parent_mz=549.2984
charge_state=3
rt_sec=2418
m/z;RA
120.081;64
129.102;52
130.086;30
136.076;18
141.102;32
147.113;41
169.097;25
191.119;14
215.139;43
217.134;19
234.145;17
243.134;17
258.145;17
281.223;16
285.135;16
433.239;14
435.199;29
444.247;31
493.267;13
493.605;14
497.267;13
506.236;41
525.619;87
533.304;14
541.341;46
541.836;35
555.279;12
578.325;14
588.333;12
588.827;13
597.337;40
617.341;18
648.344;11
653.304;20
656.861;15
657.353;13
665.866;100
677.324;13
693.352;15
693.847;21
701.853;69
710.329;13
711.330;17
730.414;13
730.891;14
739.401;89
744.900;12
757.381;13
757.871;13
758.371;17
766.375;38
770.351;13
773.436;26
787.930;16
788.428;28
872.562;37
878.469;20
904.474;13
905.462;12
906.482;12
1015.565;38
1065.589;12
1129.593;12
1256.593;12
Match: APFHQLRIQYGTSK, probability 99%
Mods: none; Mass error: -0.2 ppm; Explained intensity: 48%; Organism: Homo sapiens; Precursor neutral mass: 1644.873 Da
Peak identities: 147.11 is y1 | 234.15 is y2 | 555.28 is y5 | 533.30 is y9^2 | 597.34 is y10^2 | 665.87 is y11^2 | 444.25 is y11^3 | 739.40 is y12^2 | 493.27 is y12^3 | 787.93 is y13^2 | 525.62 is y13^3 | 169.10 is b2 | 129.10 is y1-H2O | 130.09 is y1-NH3 | 588.33 is y10-H2O^2 | 588.83 is y10-NH3^2 | 656.86 is y11-H2O^2 | 657.35 is y11-NH3^2 | 730.89 is y12-NH3^2 | 141.10 is a2 | 120.08 is immonium F | 136.08 is immonium Y | 493.61 is y12^3 13C | 788.43 is y13^2 13C

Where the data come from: The biological material was derived from Homo sapiens. Recorded for this sample: strain: U2OS; treatment: untreated; time: 0 h; extract: His10-SUMO-2 conjugate purification (denaturing). Protease for the digest: trypsin. The fragments were produced by HCD.